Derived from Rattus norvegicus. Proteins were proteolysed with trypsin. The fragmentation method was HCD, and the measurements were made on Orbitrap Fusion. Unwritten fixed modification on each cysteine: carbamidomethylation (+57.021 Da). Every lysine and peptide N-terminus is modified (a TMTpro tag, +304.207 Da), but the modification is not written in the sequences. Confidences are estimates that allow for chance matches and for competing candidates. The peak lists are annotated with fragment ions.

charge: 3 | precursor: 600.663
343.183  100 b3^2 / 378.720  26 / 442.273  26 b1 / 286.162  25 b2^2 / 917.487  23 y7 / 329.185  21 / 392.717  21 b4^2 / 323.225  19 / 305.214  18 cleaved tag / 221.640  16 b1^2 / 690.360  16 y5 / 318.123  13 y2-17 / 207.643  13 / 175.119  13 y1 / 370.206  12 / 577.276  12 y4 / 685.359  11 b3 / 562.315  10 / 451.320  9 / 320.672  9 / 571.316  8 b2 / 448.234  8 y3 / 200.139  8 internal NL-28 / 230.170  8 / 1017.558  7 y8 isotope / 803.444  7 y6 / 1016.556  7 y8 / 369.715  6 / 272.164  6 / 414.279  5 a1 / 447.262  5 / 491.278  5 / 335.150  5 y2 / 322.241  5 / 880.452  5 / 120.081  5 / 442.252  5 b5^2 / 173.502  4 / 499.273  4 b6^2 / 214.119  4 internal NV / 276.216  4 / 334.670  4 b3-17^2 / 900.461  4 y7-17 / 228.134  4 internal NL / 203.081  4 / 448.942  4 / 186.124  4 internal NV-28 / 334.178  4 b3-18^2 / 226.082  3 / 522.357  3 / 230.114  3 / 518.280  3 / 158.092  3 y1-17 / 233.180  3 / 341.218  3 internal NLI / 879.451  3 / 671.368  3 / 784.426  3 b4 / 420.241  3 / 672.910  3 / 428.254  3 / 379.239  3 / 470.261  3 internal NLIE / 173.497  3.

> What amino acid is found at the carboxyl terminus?
R, that is, arginine.

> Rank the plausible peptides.
HENVVNLIEICR
Conf.: secure, 99%

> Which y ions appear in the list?
y1, y2, y3, y4, y5, y6, y7 and y8.

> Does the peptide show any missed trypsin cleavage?
No.